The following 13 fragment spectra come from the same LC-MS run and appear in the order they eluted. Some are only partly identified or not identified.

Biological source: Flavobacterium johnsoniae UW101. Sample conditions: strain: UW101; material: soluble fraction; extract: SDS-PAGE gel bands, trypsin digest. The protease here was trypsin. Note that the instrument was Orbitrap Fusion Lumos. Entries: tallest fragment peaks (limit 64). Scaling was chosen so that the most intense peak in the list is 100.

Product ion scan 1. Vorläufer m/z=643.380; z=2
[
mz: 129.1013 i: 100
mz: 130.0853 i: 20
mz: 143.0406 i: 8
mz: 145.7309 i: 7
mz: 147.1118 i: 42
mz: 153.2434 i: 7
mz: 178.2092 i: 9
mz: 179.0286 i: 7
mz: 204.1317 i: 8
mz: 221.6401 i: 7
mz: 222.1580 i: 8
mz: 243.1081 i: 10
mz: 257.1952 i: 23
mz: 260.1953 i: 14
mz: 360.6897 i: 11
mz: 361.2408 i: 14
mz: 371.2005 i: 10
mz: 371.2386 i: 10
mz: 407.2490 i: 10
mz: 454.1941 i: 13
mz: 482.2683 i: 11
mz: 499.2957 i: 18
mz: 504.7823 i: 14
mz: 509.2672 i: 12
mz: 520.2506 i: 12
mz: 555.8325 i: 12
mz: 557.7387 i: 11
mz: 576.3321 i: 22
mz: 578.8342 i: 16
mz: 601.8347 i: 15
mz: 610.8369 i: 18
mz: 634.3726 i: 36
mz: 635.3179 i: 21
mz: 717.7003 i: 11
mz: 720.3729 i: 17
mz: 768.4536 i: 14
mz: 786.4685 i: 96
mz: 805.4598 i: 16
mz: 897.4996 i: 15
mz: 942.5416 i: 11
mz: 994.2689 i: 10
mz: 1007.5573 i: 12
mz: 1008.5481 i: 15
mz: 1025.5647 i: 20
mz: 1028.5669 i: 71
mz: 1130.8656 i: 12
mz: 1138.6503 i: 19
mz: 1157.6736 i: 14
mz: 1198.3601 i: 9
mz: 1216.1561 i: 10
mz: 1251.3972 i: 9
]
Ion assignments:
147.1118	y1
260.1953	y2
361.2408	y3
576.3321	y5
786.4685	y7
1028.5669	y9
578.8342	y10(2+)
257.1952	b2
371.2386	b3
499.2957	b4
1025.5647	b9
1138.6503	b10
129.1013	y1-H2O
130.0853	y1-NH3
768.4536	y7-H2O
897.4996	y8-NH3
482.2683	b4-NH3
1007.5573	b9-H2O
1008.5481	b9-NH3
634.3726	p-NH3(2+)
243.1081	internal NQ
371.2005	internal KNQ
Sequence: KKNQPLSQTIK picked at isotope +1 0.90
Theoretical neutral mass: 1283.7561 Da | Bond coverage: 8 of 10 | Measured neutral mass: 1284.745 Da (M+1 peak)

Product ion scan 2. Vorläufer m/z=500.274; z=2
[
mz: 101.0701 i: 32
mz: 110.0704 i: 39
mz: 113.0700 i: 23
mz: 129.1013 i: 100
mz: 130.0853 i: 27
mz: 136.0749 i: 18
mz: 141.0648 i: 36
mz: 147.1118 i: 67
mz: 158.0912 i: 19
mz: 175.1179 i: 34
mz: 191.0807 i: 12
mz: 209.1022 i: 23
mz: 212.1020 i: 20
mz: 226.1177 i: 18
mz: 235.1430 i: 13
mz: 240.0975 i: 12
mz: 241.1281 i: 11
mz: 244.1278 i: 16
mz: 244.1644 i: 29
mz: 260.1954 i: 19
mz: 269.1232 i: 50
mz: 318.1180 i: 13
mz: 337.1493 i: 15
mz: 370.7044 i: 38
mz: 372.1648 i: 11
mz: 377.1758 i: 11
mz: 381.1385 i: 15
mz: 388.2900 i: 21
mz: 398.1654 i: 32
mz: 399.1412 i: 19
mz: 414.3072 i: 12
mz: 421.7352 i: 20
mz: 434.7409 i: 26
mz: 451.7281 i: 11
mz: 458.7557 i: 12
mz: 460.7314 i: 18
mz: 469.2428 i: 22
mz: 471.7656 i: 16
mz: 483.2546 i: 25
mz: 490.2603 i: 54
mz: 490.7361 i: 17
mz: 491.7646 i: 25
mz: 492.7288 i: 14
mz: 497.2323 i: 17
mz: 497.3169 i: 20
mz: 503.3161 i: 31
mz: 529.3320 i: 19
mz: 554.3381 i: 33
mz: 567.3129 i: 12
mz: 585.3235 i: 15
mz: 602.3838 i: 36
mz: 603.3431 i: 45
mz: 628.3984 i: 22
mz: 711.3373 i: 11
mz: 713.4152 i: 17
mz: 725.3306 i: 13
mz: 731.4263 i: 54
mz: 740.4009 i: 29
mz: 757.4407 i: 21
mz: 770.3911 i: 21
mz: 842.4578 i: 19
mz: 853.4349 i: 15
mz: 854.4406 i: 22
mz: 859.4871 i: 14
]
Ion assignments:
147.1118	y1
260.1954	y2
388.2900	y3
503.3161	y4
602.3838	y5
731.4263	y6
859.4871	y7
458.7557	y8(2+)
141.0648	b2
269.1232	b3
398.1654	b4
497.2323	b5
853.4349	b8
129.1013	y1-H2O
130.0853	y1-NH3
713.4152	y6-H2O
842.4578	y7-NH3
421.7352	y7-NH3(2+)
381.1385	b4-NH3
113.0700	a2
241.1281	a3
491.7646	p-NH3(2+)
101.0701	imm(Q)
Sequence: [Delta:H(2)C(2)]-GGQEVDKLK 0.90
Theoretical neutral mass: 998.5397 Da | Bond coverage: 8 of 8 | Measured neutral mass: 998.533 Da

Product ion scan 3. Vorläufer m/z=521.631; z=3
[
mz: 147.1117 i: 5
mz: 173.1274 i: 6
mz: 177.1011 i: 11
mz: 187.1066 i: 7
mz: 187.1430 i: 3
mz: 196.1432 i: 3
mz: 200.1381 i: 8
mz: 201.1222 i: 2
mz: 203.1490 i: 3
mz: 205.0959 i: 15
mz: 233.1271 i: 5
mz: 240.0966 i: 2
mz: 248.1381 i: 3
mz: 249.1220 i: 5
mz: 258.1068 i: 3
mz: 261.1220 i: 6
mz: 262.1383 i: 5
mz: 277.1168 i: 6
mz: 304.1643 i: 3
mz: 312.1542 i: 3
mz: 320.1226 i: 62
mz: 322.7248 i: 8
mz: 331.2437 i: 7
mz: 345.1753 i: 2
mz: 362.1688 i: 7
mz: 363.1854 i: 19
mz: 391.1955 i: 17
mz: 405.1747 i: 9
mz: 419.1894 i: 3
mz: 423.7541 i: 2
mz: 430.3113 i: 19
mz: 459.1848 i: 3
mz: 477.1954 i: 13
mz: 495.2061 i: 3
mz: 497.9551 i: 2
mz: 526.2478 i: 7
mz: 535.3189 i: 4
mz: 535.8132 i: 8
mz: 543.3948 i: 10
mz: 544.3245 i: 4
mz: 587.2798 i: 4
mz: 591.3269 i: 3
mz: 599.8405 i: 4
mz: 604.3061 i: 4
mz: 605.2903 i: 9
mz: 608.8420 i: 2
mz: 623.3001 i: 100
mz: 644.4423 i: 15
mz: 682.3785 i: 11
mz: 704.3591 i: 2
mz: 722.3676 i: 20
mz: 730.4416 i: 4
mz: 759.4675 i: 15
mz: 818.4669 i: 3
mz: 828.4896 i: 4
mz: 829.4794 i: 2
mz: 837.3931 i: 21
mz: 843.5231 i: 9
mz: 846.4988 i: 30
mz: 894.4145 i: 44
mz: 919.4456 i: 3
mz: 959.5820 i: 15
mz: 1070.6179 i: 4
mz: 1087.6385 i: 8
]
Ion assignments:
203.1490	y1
331.2437	y2
430.3113	y3
543.3948	y4
644.4423	y5
322.7248	y5(2+)
759.4675	y6
846.4988	y7
423.7541	y7(2+)
959.5820	y8
1087.6385	y9
544.3245	y9(2+)
608.8420	y10(2+)
682.3785	y11(2+)
497.9551	y12(3+)
200.1381	b2
604.3061	b5
919.4456	b8
828.4896	y7-H2O
829.4794	y7-NH3
1070.6179	y9-NH3
535.3189	y9-H2O(2+)
535.8132	y9-NH3(2+)
599.8405	y10-H2O(2+)
587.2798	b5-NH3
405.1747	internal FEQ
Sequence: AKFEQLSDTLVKR[Dimethyl] 0.60; else AKFEQLSDTLVK[Dimethyl]R 0.30
The site of the modification is ambiguous.
Measured neutral mass: 1561.871 Da

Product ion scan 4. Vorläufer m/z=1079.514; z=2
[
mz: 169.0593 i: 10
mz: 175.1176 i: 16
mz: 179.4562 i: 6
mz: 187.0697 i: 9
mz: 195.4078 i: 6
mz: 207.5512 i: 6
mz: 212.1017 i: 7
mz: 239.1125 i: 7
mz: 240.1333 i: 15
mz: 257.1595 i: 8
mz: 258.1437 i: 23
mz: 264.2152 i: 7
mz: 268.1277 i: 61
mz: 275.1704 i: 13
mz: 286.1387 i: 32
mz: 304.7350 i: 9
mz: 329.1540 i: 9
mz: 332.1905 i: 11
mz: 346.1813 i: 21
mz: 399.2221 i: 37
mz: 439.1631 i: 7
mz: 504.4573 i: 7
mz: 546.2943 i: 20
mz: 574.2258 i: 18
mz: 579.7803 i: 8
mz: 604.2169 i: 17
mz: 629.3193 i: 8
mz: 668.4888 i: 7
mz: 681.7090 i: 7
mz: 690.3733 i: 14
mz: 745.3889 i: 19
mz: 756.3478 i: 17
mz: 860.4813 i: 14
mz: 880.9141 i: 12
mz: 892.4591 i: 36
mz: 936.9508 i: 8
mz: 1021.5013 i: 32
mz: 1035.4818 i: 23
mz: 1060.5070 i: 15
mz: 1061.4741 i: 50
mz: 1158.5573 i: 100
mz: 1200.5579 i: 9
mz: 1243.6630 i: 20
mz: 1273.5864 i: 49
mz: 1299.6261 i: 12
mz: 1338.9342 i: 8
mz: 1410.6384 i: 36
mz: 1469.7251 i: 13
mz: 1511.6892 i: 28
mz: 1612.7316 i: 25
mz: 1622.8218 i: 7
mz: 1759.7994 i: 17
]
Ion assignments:
175.1176	y1
346.1813	y3
745.3889	y7
892.4591	y8
1021.5013	y9
1158.5573	y10
579.7803	y10(2+)
1273.5864	y11
1410.6384	y12
1511.6892	y13
756.3478	y13(2+)
1759.7994	y15
936.9508	y16(2+)
187.0697	b2
286.1387	b3
399.2221	b4
546.2943	b5
1612.7316	b14
329.1540	y3-NH3
169.0593	b2-H2O
268.1277	b3-H2O
629.3193	b6-H2O
258.1437	a3
239.1125	internal TH
Sequence: [Acetyl]-GSVIFTTHDHEFAQTVGNR 0.85; else anything else 0.15
Theoretical neutral mass: 2157.0239 Da | Bond coverage: 14 of 18 | Measured neutral mass: 2157.013 Da

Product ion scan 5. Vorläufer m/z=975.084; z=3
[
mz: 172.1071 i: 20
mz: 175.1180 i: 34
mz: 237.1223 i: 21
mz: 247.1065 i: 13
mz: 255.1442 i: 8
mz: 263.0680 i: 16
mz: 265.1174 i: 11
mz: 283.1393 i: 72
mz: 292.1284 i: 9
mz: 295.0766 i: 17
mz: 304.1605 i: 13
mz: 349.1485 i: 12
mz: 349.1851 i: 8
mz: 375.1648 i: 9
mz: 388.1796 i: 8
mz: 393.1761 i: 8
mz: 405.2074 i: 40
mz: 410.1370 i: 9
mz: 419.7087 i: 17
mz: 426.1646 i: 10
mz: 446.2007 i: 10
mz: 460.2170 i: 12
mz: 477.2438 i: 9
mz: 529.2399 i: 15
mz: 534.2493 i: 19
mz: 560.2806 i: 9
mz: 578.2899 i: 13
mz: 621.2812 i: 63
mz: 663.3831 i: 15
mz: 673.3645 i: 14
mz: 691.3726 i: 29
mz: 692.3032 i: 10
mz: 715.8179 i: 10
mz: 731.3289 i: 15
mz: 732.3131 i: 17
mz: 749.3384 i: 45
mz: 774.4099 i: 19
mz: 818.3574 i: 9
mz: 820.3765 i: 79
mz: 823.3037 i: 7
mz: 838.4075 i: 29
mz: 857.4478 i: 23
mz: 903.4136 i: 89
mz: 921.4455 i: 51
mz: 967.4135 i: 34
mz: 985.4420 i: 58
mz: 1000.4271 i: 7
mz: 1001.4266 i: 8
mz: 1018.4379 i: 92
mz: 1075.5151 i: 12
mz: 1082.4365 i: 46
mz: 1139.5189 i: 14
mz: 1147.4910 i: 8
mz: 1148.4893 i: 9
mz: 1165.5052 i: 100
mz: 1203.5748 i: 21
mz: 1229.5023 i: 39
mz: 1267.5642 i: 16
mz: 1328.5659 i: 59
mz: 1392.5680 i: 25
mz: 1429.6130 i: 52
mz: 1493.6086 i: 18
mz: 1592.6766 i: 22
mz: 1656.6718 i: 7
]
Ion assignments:
175.1180	y1
304.1605	y2
405.2074	y3
534.2493	y4
621.2812	y5
749.3384	y6
820.3765	y7
967.4135	y8
1082.4365	y9
1229.5023	y10
1392.5680	y11
1493.6086	y12
1656.6718	y13
349.1851	b3
477.2438	b4
578.2899	b5
691.3726	b6
985.4420	b8
1139.5189	b10
1267.5642	b11
715.8179	b12(2+)
388.1796	y3-NH3
731.3289	y6-H2O
732.3131	y6-NH3
903.4136	y8-CH4SO
1018.4379	y9-CH4SO
1165.5052	y10-CH4SO
1328.5659	y11-CH4SO
1429.6130	y12-CH4SO
1592.6766	y13-CH4SO
460.2170	b4-NH3
560.2806	b5-H2O
673.3645	b6-H2O
663.3831	a6
237.1223	internal YT-CO
247.1065	internal YT-H2O
263.0680	internal DM[Oxidation]
265.1174	internal YT
283.1393	internal PGQ
292.1284	internal YQ
295.0766	internal MM[Dioxidation]
349.1485	internal GYQ
375.1648	internal YQT-H2O
393.1761	internal YQT
410.1370	internal FDM[Oxidation]
426.1646	internal YFD
446.2007	internal PGQY
Sequence: KGYQTIMM[Dioxidation]PGQYTYFDM[Oxidation]AQSETER 0.50; else KGYQTIM[Dioxidation]MPGQYTYFDM[Oxidation]AQSETER 0.40
The site of the modification is ambiguous.
Measured neutral mass: 2922.230 Da

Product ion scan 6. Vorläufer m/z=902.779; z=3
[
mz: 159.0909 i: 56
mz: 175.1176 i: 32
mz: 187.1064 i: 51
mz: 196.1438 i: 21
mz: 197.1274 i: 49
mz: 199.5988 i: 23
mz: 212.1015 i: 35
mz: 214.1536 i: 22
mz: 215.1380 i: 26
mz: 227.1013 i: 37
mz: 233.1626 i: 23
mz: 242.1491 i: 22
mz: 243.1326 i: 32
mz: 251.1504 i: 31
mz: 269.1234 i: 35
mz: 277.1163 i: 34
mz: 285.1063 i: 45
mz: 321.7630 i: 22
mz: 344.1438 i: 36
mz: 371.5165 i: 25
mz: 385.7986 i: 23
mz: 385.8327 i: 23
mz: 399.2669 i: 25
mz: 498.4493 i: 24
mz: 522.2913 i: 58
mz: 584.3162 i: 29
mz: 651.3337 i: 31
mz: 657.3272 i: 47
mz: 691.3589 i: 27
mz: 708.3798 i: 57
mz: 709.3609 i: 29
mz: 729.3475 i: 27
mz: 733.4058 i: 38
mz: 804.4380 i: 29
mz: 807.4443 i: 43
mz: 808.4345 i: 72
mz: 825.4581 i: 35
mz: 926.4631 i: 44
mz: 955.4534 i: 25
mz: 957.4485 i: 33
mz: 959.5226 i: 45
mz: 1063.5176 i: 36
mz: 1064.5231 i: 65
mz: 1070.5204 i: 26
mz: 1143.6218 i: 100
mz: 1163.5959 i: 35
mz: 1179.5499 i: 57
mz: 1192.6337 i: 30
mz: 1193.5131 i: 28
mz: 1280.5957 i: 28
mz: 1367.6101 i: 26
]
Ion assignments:
522.2913	y4
651.3337	y5
1064.5231	y9
1179.5499	y10
1280.5957	y11
242.1491	b2
825.4581	b7
1192.6337	b11
708.3798	b6-H2O
709.3609	b6-NH3
807.4443	b7-H2O
808.4345	b7-NH3
214.1536	a2
269.1234	internal PNG
Sequence: QIFLSHVPNGVFSTN[Deamidated]GENLEFEVK 0.90
Theoretical neutral mass: 2705.3337 Da | Bond coverage: 8 of 23 | Measured neutral mass: 2705.315 Da

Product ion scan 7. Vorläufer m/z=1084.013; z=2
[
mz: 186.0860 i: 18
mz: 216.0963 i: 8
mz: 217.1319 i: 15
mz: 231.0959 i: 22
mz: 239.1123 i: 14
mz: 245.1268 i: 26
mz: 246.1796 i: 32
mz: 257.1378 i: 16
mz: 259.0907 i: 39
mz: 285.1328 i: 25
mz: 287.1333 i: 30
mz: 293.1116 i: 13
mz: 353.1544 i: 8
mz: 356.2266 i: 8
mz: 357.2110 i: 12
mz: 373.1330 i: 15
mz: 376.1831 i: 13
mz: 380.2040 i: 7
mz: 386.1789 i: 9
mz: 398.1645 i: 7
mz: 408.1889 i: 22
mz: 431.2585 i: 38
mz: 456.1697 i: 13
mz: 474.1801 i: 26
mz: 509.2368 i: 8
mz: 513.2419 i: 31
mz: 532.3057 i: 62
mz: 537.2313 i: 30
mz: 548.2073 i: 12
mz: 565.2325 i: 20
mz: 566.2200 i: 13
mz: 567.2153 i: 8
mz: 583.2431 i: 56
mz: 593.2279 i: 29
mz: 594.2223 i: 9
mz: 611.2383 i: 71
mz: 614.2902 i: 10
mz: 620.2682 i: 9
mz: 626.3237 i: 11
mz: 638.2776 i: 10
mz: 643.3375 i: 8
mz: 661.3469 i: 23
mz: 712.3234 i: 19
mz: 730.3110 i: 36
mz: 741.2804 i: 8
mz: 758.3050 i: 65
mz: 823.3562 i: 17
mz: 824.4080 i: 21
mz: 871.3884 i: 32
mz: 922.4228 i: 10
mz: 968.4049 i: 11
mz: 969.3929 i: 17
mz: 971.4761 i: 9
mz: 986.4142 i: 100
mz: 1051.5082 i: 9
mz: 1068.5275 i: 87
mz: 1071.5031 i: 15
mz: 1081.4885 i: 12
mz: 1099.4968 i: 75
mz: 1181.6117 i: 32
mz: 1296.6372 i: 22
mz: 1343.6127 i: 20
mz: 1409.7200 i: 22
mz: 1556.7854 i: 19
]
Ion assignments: no ion series assigned
Sequence: unknown
Measured neutral mass: 2166.011 Da

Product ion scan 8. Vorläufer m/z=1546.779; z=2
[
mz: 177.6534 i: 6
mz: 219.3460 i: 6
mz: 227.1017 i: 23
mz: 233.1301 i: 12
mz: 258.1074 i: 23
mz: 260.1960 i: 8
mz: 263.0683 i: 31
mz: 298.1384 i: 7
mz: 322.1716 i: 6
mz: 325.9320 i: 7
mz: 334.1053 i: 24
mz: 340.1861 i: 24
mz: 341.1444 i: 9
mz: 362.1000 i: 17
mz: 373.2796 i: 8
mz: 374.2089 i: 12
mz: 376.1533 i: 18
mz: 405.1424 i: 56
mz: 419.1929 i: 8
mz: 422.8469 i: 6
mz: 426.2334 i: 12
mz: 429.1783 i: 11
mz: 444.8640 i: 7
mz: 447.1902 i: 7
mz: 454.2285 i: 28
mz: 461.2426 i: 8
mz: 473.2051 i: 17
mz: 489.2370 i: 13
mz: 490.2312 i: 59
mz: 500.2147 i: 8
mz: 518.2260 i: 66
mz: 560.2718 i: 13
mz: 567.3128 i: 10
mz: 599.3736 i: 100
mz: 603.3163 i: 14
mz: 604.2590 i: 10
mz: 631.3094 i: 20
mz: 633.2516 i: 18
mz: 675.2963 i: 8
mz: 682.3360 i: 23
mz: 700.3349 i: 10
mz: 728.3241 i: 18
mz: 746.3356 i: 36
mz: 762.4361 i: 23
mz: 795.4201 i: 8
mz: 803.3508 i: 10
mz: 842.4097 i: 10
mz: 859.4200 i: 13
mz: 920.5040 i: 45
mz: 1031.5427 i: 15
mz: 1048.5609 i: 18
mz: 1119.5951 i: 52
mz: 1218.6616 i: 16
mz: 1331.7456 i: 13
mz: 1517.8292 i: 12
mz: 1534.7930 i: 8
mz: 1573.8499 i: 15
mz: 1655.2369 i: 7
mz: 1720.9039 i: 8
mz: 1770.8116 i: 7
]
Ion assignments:
260.1960	y2
373.2796	y3
599.3736	y5
762.4361	y6
920.5040	y8
1048.5609	y9
1119.5951	y10
1218.6616	y11
1331.7456	y12
1573.8499	y15
1720.9039	y16
258.1074	b3
405.1424	b4
518.2260	b5
631.3094	b6
746.3356	b7
859.4200	b8
1031.5427	y9-NH3
341.1444	b4-CH4SO
454.2285	b5-CH4SO
500.2147	b5-H2O
567.3128	b6-CH4SO
682.3360	b7-CH4SO
728.3241	b7-H2O
795.4201	b8-CH4SO
490.2312	a5
603.3163	a6
227.1017	internal PE
263.0683	internal DM[Oxidation]
298.1384	internal PEA
334.1053	internal ADM[Oxidation]
340.1861	internal PEI
374.2089	internal M[Oxidation]II
376.1533	internal DM[Oxidation]I
419.1929	internal GTYP
447.1902	internal ADM[Oxidation]I
489.2370	internal DM[Oxidation]II
Sequence: AADM[Oxidation]IIDIGPEAGTFGGQLVAQGTYPEILK picked at isotope +1 0.99
Theoretical neutral mass: 3090.5584 Da | Bond coverage: 17 of 29 | Measured neutral mass: 3091.543 Da (M+1 peak)

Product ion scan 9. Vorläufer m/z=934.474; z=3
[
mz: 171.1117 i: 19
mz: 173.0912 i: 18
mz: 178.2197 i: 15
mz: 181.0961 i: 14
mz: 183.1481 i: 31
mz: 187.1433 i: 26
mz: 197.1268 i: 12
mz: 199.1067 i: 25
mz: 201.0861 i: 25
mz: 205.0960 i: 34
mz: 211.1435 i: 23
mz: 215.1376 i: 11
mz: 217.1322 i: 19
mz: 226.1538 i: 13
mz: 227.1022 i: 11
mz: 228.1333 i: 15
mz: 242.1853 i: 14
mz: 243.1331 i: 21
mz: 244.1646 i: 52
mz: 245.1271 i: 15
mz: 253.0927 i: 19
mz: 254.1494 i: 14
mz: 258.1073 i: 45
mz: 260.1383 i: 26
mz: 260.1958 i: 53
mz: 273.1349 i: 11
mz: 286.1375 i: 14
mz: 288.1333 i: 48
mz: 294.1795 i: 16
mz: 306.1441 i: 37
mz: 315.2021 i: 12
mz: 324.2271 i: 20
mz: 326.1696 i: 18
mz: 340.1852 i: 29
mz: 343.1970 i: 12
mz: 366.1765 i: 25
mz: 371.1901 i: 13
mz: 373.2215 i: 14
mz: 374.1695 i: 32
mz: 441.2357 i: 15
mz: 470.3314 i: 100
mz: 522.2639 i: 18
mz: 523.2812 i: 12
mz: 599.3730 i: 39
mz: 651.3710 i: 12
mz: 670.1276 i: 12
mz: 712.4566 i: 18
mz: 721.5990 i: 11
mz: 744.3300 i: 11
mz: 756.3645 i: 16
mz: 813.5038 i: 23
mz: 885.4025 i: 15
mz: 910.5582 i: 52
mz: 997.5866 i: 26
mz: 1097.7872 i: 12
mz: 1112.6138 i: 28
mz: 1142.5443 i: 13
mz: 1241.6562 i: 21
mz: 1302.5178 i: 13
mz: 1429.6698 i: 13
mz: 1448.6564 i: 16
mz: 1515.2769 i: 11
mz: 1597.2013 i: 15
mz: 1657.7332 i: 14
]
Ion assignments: no ion series assigned
Sequence: not identified
Measured neutral mass: 2800.400 Da

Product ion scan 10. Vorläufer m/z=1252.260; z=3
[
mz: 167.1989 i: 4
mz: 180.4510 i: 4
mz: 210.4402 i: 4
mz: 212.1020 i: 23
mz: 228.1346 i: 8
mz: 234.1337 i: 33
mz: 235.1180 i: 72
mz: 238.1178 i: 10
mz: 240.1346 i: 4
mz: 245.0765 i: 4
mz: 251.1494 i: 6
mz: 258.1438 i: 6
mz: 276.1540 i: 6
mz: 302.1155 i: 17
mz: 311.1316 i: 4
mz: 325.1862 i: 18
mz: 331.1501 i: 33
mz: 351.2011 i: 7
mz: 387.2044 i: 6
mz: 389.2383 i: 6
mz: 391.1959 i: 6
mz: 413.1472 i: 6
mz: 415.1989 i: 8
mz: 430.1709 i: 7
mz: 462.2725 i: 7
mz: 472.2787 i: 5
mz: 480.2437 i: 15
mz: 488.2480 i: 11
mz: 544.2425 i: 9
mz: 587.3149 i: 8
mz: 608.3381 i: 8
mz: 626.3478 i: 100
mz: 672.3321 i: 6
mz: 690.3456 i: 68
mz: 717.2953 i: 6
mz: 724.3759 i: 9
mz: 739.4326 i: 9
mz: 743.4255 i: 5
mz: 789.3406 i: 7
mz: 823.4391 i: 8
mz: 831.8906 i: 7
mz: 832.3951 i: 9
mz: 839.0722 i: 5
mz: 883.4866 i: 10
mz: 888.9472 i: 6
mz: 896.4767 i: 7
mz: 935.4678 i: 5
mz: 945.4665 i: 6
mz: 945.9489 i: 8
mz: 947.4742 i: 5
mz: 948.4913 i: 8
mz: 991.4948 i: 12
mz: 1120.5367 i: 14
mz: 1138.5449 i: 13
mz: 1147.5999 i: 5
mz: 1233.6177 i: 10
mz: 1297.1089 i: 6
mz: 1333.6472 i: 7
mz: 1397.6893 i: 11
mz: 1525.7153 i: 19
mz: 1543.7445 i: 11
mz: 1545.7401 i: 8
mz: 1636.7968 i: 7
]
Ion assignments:
276.1540	y2
389.2383	y3
690.3456	y6
947.4742	y9
1147.5999	y11
235.1180	b2
724.3759	b6
823.4391	b7
1138.5449	b10
1543.7445	b13
258.1438	y2-H2O
626.3478	y6-CH4SO
672.3321	y6-H2O
739.4326	y7-CH4SO
883.4866	y9-CH4SO
331.1501	b3-H2O
991.4948	b9-H2O
1120.5367	b10-H2O
1233.6177	b11-H2O
1525.7153	b13-H2O
831.8906	b14-H2O(2+)
832.3951	b14-NH3(2+)
945.4665	b16-H2O(2+)
945.9489	b16-NH3(2+)
212.1020	internal PN
228.1346	internal NI
245.0765	internal DE
251.1494	internal HI
302.1155	internal PGM[Oxidation]
325.1862	internal PNI
391.1959	internal NIY
415.1989	internal IPGM[Oxidation]
430.1709	internal YEH
488.2480	internal PNIY
544.2425	internal PGM[Oxidation]LE
587.3149	internal PNIYV
Sequence: HPNIYVVADEIYEHINFSGTFC[Carbamidomethyl]SIGSIPGM[Oxidation]LEK picked at isotope +1 0.50; else HPNIYVVADEIYEHINFSGTFC[Carbamidomethyl]SIGSIP[Oxidation]GMLEK picked at isotope +1 0.35; else anything else 0.15
The site of the modification is ambiguous.
Measured neutral mass: 3753.758 Da (M+1 peak)

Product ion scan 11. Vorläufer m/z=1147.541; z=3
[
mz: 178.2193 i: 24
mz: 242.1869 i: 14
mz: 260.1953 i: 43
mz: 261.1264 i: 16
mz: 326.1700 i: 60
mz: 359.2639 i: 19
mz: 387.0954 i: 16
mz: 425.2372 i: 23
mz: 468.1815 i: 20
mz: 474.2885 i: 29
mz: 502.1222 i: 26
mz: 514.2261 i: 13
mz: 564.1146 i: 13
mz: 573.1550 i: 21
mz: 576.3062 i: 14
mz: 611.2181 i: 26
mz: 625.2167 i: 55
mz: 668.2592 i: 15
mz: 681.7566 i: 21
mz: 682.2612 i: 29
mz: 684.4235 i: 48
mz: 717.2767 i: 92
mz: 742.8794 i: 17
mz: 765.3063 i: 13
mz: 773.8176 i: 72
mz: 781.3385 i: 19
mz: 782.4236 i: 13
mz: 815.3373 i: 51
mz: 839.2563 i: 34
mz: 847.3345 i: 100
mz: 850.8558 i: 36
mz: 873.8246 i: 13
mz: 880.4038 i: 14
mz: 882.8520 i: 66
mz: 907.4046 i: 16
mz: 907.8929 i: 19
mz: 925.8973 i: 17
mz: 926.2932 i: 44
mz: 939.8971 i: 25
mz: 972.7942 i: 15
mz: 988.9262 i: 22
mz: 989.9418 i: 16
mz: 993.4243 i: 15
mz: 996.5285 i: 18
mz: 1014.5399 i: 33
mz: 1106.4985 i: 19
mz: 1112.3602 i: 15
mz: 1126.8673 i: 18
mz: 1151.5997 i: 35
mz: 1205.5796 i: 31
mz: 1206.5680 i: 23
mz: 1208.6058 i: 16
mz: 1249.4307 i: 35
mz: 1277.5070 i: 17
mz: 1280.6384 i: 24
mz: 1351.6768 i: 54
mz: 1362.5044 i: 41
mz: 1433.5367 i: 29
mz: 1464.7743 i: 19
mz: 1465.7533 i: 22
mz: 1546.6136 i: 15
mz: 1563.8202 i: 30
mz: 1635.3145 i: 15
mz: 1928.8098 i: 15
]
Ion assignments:
260.1953	y2
359.2639	y3
474.2885	y4
684.4235	y6
1014.5399	y9
1151.5997	y10
576.3062	y10(2+)
1280.6384	y11
1351.6768	y12
1464.7743	y13
1563.8202	y14
782.4236	y14(2+)
387.0954	b3
502.1222	b4
573.1550	b5
839.2563	b7
926.2932	b8
1112.3602	b9
1249.4307	b10
625.2167	b10(2+)
1362.5044	b11
681.7566	b11(2+)
1433.5367	b12
717.2767	b12(2+)
1546.6136	b13
773.8176	b13(2+)
847.3345	b14(2+)
882.8520	b15(2+)
988.9262	b17(2+)
242.1869	y2-H2O
996.5285	y9-H2O
765.3063	b13-NH3(2+)
261.1264	internal LM[Oxidation]
326.1700	internal PID
425.2372	internal PIDV
468.1815	internal EHSN
682.2612	b11(2+)+i
Sequence: C[Carbamidomethyl]EN[Ammonia-loss]DAEHSWHLALM[Oxidation]AIVLAEHSNEPIDVLK 0.75; else anything else 0.25
Measured neutral mass: 3439.601 Da

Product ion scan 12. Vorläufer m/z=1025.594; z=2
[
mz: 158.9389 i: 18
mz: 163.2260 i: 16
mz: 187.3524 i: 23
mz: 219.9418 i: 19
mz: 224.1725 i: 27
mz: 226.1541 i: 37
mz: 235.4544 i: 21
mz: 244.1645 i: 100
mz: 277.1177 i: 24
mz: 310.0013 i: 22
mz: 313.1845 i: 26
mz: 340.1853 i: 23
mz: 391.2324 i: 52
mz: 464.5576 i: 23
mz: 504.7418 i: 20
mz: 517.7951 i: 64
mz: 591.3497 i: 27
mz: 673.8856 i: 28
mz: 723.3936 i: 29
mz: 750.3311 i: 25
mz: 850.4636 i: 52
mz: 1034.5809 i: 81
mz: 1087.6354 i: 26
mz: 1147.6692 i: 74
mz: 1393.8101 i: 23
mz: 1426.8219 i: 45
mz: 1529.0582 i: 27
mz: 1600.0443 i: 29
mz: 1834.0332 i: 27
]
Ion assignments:
244.1645	y2
391.2324	y3
591.3497	y5
1087.6354	y10
1426.8219	y13
850.4636	b8
1034.5809	b10
517.7951	b10(2+)
1147.6692	b11
673.8856	b13(2+)
226.1541	y2-H2O
313.1845	internal AIQ
340.1853	internal PEI
Sequence: [Delta:H(2)C(2)]-KLASPTPEIAIQALSIFPK 0.35; else anything else 0.65
Measured neutral mass: 2049.173 Da

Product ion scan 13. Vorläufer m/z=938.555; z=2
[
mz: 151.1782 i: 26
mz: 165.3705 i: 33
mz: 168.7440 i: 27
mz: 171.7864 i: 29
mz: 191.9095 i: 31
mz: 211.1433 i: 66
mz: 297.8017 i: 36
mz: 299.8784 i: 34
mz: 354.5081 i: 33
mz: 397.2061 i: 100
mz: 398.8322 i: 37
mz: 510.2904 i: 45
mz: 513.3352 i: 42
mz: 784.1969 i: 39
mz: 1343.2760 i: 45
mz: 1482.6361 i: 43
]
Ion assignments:
513.3352	y5
211.1433	b2
397.2061	b4
510.2904	b5
Sequence: [Delta:H(2)C(2)]-IAEGILQTLIEVGPGIVK 0.40; else anything else 0.60
Measured neutral mass: 1875.095 Da